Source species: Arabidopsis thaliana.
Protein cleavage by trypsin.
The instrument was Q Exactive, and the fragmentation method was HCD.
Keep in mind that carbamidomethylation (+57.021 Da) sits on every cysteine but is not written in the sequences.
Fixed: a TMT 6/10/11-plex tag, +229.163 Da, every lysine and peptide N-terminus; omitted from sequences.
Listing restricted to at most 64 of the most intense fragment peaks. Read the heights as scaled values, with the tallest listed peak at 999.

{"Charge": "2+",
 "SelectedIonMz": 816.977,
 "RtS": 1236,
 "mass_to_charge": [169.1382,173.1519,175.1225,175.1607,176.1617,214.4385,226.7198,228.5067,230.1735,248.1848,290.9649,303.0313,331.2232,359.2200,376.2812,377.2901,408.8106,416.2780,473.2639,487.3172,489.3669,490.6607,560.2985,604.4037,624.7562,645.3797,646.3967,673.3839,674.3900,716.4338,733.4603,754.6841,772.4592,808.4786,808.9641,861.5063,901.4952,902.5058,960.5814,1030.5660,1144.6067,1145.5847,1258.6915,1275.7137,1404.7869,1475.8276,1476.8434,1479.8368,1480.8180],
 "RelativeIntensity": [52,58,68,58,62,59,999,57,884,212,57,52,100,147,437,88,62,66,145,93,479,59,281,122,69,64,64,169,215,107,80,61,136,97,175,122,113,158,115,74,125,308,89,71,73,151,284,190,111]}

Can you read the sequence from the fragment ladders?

The 2+ precursor ion, m/z 816.977, has neutral mass 1631.939 Da.

y series | from C-terminus | start H2O + H+ (19.018):
y1 376.2812: +357.2634 = K(+229.16)
y2 489.3669: +113.0857 = L/I
y3 604.4037: +115.0368 = D
y5 861.5063: +257.1026 = a gap that fits A + W, or C(+57.02) + P, or E + Q (order open)
y6 960.5814: +99.0751 = V
Gap between the last y ion and the whole peptide (MH+): 672.37 = a stretch that the mass alone does not identify

b ions in order from the N-terminus, measured from a proton (1.007):
b1 359.2200: +358.2127 = E with the terminal +229.16
b2 473.2639: +114.0439 = N
b3 560.2985: +87.0346 = S
b4 673.3839: +113.0854 = L/I
b5 772.4592: +99.0753 = V
b6 901.4952: +129.0360 = E

Across the two ladders, b 901.4952 to the complement of y 604.4037: 128.06 = Q

ENSLVEQDLK is the matched peptide, and its calculated mass is 1631.914 Da. The ladders do not distinguish L from I.

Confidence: secure
Peak assignments:
230.17  cleaved tag
331.22  a1
359.22  b1
376.28  y1
377.29  y1 isotope
473.26  b2
489.37  y2
560.30  b3
604.40  y3
673.38  b4
772.46  b5
808.48  parent-NH3++
861.51  y5
901.50  b6
960.58  y6
1144.61  b8